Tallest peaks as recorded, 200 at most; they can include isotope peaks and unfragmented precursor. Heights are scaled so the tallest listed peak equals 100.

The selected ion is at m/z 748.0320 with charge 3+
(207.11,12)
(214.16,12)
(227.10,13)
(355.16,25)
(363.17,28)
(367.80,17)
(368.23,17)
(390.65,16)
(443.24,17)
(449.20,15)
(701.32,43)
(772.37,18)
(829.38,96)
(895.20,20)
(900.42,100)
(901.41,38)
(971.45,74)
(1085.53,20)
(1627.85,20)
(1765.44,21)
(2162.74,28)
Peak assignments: y5 443.24, y7 701.32, y9 829.38, y10 900.42, y11 971.45, b3 363.17, a2 207.11, PE internal 227.10, PEQ internal 355.16
Match: YAQLGPSSPEQLAAGAEEGGGPR (confidence 90%)
Precursor error: +3.6 ppm | Share of listed intensity explained: 63% | From protein: Transcriptional regulator protein Pur-beta (PURB, Q96QR8) | Organism: Homo sapiens | Neutral mass: 2241.074 Da | Order not shown by the fragments: Y1-Q3, L4-L12, G15-A16, G19-R23

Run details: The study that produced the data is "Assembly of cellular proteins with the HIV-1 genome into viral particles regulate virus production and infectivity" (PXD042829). The sample was prepared from Homo sapiens. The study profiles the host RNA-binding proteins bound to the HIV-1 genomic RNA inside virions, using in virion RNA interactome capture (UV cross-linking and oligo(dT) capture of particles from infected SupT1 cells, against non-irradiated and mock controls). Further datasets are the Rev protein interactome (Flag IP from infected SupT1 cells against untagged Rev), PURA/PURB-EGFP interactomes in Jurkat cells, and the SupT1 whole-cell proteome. Experimental condition: strain: Jurkat Flp-In T-REx; material: GFP-trap immunoprecipitate from cell lysate. Protein digestion was performed with trypsin. Note that the instrument was Q Exactive. Processing: isotope clusters collapsed and converted to charge 1; other peaks left as measured.